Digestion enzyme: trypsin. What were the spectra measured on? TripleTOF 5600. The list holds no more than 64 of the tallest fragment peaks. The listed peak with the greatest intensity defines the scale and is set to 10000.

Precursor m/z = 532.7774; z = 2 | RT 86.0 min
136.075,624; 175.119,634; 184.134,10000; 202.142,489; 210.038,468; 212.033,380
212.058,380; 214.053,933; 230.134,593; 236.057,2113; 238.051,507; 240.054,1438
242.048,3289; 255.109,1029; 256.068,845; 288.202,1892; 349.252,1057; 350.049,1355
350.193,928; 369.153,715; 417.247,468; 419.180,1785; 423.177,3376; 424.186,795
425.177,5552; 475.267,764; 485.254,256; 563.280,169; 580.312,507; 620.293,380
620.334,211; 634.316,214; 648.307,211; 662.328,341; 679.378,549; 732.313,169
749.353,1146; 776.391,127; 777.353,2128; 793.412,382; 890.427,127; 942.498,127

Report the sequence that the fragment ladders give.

Precursor m/z 532.7774 at 2+ works out to 1063.540 Da neutral mass.

Here is the y series, read from the C-terminus and starting from water plus a proton (19.018):
y1 175.119: +156.101 = R
y2 288.202: +113.083 = L/I
y3 417.247: +129.045 = E
y4 580.312: +163.065 = Y
y5 679.378: +99.066 = V
y6 793.412: +114.034 = N
Last y ion to whole peptide (MH+): 271.14 = a gap that could be D + R

For the b series, read from the N-terminus and start from a proton (1.007):
b(n) 485.254: +484.247 = a gap of unknown composition
b(n) 648.307: +163.053 = Y
b(n) 777.353: +129.046 = E
b(n) 890.427: +113.074 = L/I
Last b ion to MH+ minus water: 156.11 = R

These steps get as far as {271.14}NVYELR, leaving the gaps open. Leu and Ile weigh the same, so both are written L.

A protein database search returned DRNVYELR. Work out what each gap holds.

DR weighs 271.128, for the gap of 271.14.
The whole peptide comes to 1063.541 Da, against 1063.540 measured.

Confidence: confident, 99%
Peak annotations: 777.353: b6; 288.202: y2; 255.109: b2-NH3; 475.267: y7^2; 369.153: b3-NH3; 175.119: y1; 136.075: Y immonium; 679.378: y5; 580.312: y4; 417.247: y3; 793.412: y6; 485.254: b4; 648.307: b5; 563.280: y4-NH3; 776.391: y6-NH3; 890.427: b7